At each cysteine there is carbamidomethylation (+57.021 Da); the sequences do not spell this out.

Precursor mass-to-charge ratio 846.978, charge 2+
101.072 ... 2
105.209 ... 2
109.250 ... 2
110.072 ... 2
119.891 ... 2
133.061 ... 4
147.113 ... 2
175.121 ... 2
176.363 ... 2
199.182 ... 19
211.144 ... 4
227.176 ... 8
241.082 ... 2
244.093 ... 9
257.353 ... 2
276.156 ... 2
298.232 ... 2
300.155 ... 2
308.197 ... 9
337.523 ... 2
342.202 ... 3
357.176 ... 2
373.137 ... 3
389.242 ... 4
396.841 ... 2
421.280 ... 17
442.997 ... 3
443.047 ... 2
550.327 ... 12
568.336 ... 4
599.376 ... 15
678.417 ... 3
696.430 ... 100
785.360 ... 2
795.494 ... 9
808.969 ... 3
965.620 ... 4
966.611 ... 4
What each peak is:
- 101.072: imm Q
- 147.113: y1
- 199.182: a2
- 211.144: internal-PL
- 227.176: b2
- 244.093: internal-DQ
- 276.156: y2
- 300.155: internal-EGI
- 308.197: internal-PPL
- 342.202: b3
- 357.176: internal-LDQ
- 373.137: internal-DQE
- 389.242: y3
- 421.280: internal-PPLI
- 550.327: internal-PPLIE
- 599.376: y5
- 678.417: y6-H2O
- 696.430: y6
- 785.360: b7
- 795.494: y7
Interpretation: LLDQEEGIVPPLIEK (confidence 99%)
Modified residues: none; Chemical formula: C77H129N17O25; Matched intensity: 84%; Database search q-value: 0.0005; Neutral mass: 1691.941 Da; Order not shown by the fragments: Q4-G7, P11-L12

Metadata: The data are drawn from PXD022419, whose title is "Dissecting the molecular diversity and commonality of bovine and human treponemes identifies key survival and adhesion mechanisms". Conditions of this sample: material: cell pellet. Protein digestion was performed with trypsin. The instrument in this experiment was Q Exactive.